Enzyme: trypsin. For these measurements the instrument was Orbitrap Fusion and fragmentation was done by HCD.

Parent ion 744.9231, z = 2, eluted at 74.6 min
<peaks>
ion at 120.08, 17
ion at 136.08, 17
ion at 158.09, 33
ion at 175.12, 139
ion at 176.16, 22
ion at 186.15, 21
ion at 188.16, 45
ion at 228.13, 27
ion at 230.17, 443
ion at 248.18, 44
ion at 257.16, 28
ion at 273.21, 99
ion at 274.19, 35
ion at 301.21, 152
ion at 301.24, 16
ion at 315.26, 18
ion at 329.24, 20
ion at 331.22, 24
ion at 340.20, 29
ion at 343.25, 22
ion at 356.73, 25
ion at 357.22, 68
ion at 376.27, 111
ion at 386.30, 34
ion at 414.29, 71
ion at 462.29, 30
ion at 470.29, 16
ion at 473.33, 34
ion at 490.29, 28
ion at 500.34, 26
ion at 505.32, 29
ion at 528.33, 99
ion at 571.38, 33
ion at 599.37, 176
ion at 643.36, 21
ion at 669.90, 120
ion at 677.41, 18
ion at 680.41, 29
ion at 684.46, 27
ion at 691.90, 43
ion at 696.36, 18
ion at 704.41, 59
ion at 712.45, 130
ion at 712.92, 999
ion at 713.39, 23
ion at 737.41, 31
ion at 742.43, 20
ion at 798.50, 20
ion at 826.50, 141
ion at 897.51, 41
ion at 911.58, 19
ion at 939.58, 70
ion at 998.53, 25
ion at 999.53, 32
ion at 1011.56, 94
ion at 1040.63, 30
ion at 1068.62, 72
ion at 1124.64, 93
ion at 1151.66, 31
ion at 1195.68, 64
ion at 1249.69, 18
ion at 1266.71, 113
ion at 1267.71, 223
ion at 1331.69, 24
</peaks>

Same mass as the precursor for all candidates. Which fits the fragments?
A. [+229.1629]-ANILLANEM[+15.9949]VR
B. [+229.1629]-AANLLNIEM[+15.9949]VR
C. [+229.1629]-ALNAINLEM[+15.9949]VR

C fits best. Compare the matched b and y ions: 6 for A, 8 for B and 10 for C.

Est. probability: 0.99
Assignments: 175.12 = y1+; 274.19 = y2+; 301.21 = b1+; 414.29 = b2+; 528.33 = b3+; 599.37 = b4+; 712.45 = b5+; 826.50 = b6+; 939.58 = b7+; 1068.62 = b8+; 158.09 = y1-NH3+; 257.16 = y2-NH3+; 357.22 = y3-CH4SO+; 713.39 = y6-CH4SO+; 897.51 = y8-CH4SO+; 1011.56 = y9-CH4SO+; 1124.64 = y10-CH4SO+; 1151.66 = b9-CH4SO+; 273.21 = a1+; 386.30 = a2+; 500.34 = a3+; 571.38 = a4+; 684.46 = a5+; 798.50 = a6+; 911.58 = a7+; 1040.63 = a8+; 712.92 = precursor-CH4SO++; 230.17 = whole tag